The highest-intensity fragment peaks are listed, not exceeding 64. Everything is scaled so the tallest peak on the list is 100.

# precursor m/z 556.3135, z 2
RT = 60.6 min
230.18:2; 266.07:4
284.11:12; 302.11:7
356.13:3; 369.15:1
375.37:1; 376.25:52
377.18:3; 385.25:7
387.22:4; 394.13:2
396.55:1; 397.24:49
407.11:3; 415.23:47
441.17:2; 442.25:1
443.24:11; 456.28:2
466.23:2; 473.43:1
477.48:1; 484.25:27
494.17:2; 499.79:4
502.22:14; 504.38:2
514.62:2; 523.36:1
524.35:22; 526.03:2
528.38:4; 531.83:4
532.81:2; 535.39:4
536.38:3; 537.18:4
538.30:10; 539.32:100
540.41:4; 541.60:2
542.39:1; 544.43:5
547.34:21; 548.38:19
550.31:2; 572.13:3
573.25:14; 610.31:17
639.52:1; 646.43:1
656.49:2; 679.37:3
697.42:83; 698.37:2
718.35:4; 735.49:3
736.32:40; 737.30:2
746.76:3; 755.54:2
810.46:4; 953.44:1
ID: [Acetyl]-ASTISAYK[TMT6plex] - secure, 99%
Mods: acetylation on the N-terminus and a TMT 6/10/11-plex tag on K8
Molecular formula: C47[13C]4H83N10[15N]O16
Protein: Stathmin-3 (STMN3, Q9NZ72)
Protein positions: 2-9
Protein's organism: Homo sapiens
Stretches of unproven order: none
Fragment ions: y1 (376.25), y2 (539.32), y3 (610.31), y4 (697.42), y5 (810.46), y6^2 (456.28), y7^2 (499.79), b3 (302.11), b4 (415.23), b5 (502.22), b6 (573.25), b7 (736.32), y4-18 (679.37), b3-18 (284.11), b5-18 (484.25), b7-18 (718.35), a4 (387.22), b4-18 or y5-18^2 (397.24), precursor-18^2 (547.34), y1+i (377.18), y2+i (540.41), y4+i (698.37), b7+i (737.30)

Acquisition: Derived from Homo sapiens. Recorded for this sample: run type: fraction series; strain: Jurkat; material: cells; health: T-cell acute lymphoblastic leukemia cell line; time: 4 hours; tmt channels: vehicle (DMSO) x3, ALV1 1 µM, ALV2 1 µM; fraction: 4. The peptides come from proteins digested with trypsin. Acquisition: CID on Orbitrap Fusion Lumos. Fragment masses are of low resolution, good to about 0.5 m/z.